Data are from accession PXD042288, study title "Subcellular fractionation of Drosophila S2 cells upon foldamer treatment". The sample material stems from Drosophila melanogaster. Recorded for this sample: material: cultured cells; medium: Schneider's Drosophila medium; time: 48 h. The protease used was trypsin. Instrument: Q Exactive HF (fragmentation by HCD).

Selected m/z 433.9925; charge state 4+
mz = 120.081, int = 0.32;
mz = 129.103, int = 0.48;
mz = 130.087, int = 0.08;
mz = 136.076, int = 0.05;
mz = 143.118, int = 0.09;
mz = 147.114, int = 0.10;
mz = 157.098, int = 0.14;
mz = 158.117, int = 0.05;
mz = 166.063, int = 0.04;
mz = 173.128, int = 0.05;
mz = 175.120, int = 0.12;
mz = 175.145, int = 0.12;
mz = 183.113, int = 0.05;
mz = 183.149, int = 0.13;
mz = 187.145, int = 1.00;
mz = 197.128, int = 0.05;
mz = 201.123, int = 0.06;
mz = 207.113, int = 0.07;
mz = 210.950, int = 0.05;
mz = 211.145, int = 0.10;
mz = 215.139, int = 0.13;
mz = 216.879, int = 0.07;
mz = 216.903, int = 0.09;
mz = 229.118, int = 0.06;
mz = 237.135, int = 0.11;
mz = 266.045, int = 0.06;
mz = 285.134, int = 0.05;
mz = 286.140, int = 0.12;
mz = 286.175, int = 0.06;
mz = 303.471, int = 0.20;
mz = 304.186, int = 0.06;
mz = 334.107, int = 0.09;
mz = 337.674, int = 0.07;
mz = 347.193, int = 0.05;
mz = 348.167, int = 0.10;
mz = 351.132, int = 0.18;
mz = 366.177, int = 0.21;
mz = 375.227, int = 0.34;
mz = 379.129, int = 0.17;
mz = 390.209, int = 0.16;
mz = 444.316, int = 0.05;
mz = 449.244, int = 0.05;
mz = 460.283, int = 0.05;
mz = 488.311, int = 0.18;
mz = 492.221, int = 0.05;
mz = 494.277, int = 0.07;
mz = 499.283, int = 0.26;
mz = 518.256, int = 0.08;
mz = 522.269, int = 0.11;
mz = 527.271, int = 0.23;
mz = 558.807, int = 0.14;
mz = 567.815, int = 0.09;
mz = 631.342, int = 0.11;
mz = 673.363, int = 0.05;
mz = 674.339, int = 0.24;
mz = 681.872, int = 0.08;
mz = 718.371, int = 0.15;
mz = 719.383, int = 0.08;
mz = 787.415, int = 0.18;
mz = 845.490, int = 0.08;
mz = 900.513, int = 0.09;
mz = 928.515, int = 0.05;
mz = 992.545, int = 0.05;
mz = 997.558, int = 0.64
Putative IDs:
- TLGVEVHPLIFHTNR, probability 99%
Modified residues: none
Calculated monoisotopic mass: 1731.9420 Da
Precursor error: -0.7 ppm
Intensity explained: 63%
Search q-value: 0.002
From protein: GTP-binding nuclear protein Ran (Ran, Q9VZ23)
Organism: Drosophila melanogaster
Termini: one end was not made by the enzyme
What each peak is:
imm F 120.081
internal GV-28 129.103
internal GV 157.098
y1 175.120
internal PL-28 183.149
a2 187.145
b2-18 197.128
internal VE-28 201.123
internal PL 211.145
b2 215.139
internal VE 229.118
internal VH 237.135
internal FH 285.134
internal GVE 286.140
y5^2 337.674
internal EVH-18 348.167
internal EVH 366.177
y3 390.209
y8^2 499.283
y4 527.271
y9-18^2 558.807
y9^2 567.815
y11-17^2 673.363
y5 674.339
y11^2 681.872
y6 787.415
y7 900.513
b9-18 928.515
y8 997.558